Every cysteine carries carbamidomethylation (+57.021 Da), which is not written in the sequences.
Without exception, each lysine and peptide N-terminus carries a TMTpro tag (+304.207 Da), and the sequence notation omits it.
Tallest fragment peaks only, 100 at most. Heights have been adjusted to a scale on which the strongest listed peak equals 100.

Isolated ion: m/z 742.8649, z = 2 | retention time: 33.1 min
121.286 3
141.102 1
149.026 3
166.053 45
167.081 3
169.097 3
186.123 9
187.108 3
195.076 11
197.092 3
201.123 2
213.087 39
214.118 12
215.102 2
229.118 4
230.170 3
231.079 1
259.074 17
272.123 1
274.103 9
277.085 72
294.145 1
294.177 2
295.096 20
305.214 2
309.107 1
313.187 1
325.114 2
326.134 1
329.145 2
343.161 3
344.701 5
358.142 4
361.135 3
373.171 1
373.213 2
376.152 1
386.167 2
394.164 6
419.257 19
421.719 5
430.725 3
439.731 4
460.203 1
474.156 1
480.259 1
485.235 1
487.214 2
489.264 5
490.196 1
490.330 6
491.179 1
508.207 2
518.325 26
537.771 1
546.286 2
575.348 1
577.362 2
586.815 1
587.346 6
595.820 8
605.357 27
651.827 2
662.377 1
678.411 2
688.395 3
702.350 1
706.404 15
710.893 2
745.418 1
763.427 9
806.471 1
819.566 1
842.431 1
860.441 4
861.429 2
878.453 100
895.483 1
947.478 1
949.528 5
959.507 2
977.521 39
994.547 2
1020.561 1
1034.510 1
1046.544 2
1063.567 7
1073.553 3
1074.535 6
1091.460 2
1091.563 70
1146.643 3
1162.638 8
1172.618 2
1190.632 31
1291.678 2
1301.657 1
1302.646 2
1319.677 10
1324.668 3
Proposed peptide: NVSTGDVNVEM(ox) (high)
Elemental formula: C54[13C]7H102N14[15N]2O24S; Calculated mass: 1483.7149 Da; Precursor mass error: +0.2 ppm; Intensity explained: 79%; Backbone bonds with an ion: 10 of 10; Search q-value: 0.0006; Measured neutral mass: 1483.715 Da; Termini: one end was not made by the enzyme; Order not fixed by the main ion series: none
Fragment matches:
878.453: b6
277.085: y2-18
1091.563: b8
166.053: y1
977.521: b7
1190.632: b9
605.357: b3
518.325: b2
295.096: y2
419.257: b1
706.404: b4
214.118: internal VN
1319.677: b10
763.427: b5
186.123: internal VN-28
274.103: internal TGD
1162.638: a9
1063.567: a8
394.164: y3
1074.535: b8-17
490.330: a2
587.346: b3-18
949.528: a7
229.118: internal VE
860.441: b6-18
361.135: internal STGD
688.395: b4-18
343.161: internal NVE
187.108: internal VS
169.097: internal VS-18
1073.553: b8-18
329.145: internal DVN
201.123: internal VE-28
959.507: b7-18
508.207: y4
1291.678: a10
215.102: internal DV
1302.646: b10-17
305.214: whole tag
386.167: internal GDVN
577.362: a3
678.411: a4
861.429: b6-17
1172.618: b9-18
490.196: y4-18
745.418: b5-18
491.179: y4-17
373.171: internal TGDV
313.187: internal VNV
376.152: y3-18
272.123: internal GDV
1301.657: b10-18

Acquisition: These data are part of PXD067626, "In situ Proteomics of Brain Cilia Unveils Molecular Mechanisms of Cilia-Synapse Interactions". The material is from Mus musculus. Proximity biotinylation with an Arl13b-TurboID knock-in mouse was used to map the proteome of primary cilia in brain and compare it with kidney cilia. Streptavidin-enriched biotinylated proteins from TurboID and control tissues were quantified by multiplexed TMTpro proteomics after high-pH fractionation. Experimental condition: extract: streptavidin-enriched biotinylated proteins; fraction: fraction 2. The peptides result from digestion with trypsin. Fragmentation by HCD.